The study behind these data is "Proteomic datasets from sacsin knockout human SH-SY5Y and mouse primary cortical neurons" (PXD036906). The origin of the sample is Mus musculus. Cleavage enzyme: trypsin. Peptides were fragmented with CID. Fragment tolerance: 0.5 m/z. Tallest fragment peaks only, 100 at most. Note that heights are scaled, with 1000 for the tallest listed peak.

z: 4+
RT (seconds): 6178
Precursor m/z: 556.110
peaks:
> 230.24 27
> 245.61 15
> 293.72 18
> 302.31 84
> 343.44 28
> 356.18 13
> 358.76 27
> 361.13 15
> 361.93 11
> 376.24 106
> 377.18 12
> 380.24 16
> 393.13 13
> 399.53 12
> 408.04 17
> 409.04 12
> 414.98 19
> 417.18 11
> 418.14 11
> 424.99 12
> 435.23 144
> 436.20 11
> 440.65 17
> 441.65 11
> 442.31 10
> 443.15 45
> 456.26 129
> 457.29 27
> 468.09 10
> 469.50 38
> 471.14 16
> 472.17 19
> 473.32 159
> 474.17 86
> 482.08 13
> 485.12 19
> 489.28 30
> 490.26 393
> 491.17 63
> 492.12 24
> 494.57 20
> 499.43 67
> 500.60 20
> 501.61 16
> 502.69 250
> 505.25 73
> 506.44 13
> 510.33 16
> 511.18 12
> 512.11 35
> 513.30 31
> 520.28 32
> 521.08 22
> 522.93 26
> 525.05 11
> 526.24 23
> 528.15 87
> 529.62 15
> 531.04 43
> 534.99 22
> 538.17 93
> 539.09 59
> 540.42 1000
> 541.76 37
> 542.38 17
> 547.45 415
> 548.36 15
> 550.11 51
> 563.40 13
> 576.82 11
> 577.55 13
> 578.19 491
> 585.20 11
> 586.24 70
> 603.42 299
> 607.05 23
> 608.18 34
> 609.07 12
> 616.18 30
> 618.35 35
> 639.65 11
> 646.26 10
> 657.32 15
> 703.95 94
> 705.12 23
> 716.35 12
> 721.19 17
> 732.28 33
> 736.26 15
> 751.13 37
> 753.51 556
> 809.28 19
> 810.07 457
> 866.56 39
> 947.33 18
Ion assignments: 753.51 -> b12(2+), 810.07 -> b13(2+), 490.26 -> y2, 603.42 -> y3, 473.32 -> y2-NH3, 376.24 -> y1, 703.95 -> b11(2+), 302.31 -> y3(2+), 491.17 -> y2 M+1, 866.56 -> b14(2+), 751.13 -> y11(2+), 358.76 -> y4(2+), 377.18 -> y1 M+1
Match: [TMT6plex]-APPILPPHLLQVILNK[TMT6plex]
ID confidence: 0.99
Modifications: a TMT 6/10/11-plex tag on the N-terminus and a TMT 6/10/11-plex tag on K16
Theoretical neutral mass: 2220.4128 Da
Explained intensity: 35%
Backbone bonds with an ion: 6 of 15
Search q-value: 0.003
Species: Mus musculus
Order not shown by the fragments: A1-L5, P6-Q11